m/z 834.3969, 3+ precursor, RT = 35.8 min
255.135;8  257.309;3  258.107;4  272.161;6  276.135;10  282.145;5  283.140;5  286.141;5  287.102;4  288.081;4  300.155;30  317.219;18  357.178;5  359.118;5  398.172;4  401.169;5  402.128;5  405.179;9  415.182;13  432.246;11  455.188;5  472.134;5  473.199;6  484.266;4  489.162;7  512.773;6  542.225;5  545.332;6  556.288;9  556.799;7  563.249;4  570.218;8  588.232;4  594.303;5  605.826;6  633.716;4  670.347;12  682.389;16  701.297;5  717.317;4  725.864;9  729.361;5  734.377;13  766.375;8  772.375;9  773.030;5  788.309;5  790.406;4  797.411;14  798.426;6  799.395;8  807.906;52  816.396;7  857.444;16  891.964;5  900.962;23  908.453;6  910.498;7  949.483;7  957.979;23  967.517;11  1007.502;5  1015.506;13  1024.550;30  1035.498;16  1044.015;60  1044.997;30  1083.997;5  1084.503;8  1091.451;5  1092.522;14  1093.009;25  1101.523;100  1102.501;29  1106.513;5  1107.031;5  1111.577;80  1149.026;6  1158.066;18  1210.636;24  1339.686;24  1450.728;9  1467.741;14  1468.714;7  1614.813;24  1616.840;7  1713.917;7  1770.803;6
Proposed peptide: DALDGDNSVFQEVSGGLDHLDLGK
How sure: secure
Modifications: none | Chemical formula: C106H165N29O41 | Precursor error: -1.2 ppm | Bonds covered: 20 of 23 | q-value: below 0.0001 | Source protein: Energy-dependent translational throttle protein EttA (mac1, Q1DEU5) | Protein positions: 398-421 | Protein's organism: Myxococcus xanthus | Residues whose order the peaks leave open: D1-A2, L22-K24
Peaks accounted for:
1101.52 → y21(2+)
1111.58 → y11
1044.02 → y20(2+)
807.91 → y15(2+)
300.16 → b3
1024.55 → y10
1339.69 → y13
1614.81 → y15
1210.64 → y12
900.96 → y17(2+)
957.98 → y18(2+)
317.22 → y3
1158.07 → y22(2+)
682.39 → y6
857.44 → y16(2+)
1035.50 → y20-NH3(2+)
1092.52 → y21-H2O(2+)
1467.74 → y14
797.41 → y7
1015.51 → y19(2+)
415.18 → b4
734.38 → y14(2+)
670.35 → y13(2+)
967.52 → y9
432.25 → y4
276.14 → int FQ
772.38 → y22(3+)
1450.73 → y14-NH3
405.18 → int FQE
725.86 → y14-NH3(2+)
556.29 → y11(2+)
799.40 → y15-NH3(2+)
1084.50 → b21-H2O(2+) M+1
949.48 → y18-NH3(2+)
910.50 → y8
605.83 → y12(2+)
545.33 → y5
512.77 → y10(2+)
272.16 → a3
1007.50 → y10-NH3
402.13 → int DGDN
282.15 → b3-H2O
1084.00 → b21-H2O(2+)
788.31 → b8
891.96 → y17-H2O(2+)
357.18 → int QEV
401.17 → int LDGD
286.14 → int LDG
287.10 → int GDN
288.08 → int DGD
484.27 → y9(2+)
258.11 → int QE

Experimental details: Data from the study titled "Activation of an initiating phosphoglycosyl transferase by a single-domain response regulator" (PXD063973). Taxon: Myxococcus xanthus DK 1622. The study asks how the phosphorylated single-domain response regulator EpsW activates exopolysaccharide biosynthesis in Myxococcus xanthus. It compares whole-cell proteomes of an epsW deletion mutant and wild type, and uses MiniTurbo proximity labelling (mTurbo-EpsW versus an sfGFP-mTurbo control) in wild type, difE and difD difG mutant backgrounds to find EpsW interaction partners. Recorded for this sample: strain: DK1622 background; material: cells. The proteins underwent trypsin digestion. Instrument: Orbitrap Exploris 480, HCD.